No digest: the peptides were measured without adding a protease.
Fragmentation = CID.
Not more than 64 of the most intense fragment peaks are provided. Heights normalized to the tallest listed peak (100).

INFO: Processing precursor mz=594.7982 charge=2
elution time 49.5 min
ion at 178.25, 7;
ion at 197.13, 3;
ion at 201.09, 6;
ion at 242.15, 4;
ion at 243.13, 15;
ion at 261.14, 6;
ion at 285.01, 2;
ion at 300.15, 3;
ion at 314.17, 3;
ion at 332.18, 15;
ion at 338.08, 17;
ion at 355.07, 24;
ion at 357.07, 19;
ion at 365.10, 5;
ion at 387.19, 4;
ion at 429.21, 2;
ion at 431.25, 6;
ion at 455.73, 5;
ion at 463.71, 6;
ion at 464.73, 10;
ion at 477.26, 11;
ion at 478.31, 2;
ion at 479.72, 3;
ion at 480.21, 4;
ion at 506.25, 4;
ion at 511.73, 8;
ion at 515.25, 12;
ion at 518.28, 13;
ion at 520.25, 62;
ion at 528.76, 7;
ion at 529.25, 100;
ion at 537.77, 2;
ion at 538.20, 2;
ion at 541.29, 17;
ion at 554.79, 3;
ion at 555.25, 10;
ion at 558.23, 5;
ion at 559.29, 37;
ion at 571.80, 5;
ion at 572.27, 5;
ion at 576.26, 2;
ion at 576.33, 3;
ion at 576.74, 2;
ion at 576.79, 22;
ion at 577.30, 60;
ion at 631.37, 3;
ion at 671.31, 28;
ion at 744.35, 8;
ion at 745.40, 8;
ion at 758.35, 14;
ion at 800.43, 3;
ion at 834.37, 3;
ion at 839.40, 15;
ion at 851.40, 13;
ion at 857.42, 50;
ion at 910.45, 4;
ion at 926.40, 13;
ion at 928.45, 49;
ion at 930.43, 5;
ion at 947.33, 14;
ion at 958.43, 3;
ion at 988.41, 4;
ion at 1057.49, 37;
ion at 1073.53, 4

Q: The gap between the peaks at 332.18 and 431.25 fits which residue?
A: Delta = 99.07; match: valine (V) (residue mass 99.07).

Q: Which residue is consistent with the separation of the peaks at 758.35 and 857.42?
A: Observed 99.07, residue mass 99.07, matched to valine (V).

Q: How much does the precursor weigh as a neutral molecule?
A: M = (m/z − 1.00728) × 2 = 1187.582 Da.

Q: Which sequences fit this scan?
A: YHEQLSVAEI
Match confidence: firm

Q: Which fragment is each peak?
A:
int(AE)	201.09
int(QL)	242.15
y2-H2O	243.13
y2	261.14
int(VAE)	300.15
y3-H2O	314.17
y3	332.18
int(SVAE)	387.19
b7²⁺	429.21
y4	431.25
b8-H2O²⁺	455.73
b8²⁺	464.73
y5	518.28
b9-H2O²⁺	520.25
b9²⁺	529.25
b4	558.23
y6	631.37
b5	671.31
b6	758.35
b7-H2O	839.40
b7	857.42
b8-H2O	910.45
b8	928.45
b9	1057.49

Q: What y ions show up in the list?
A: y2, y3, y4, y5 and y6.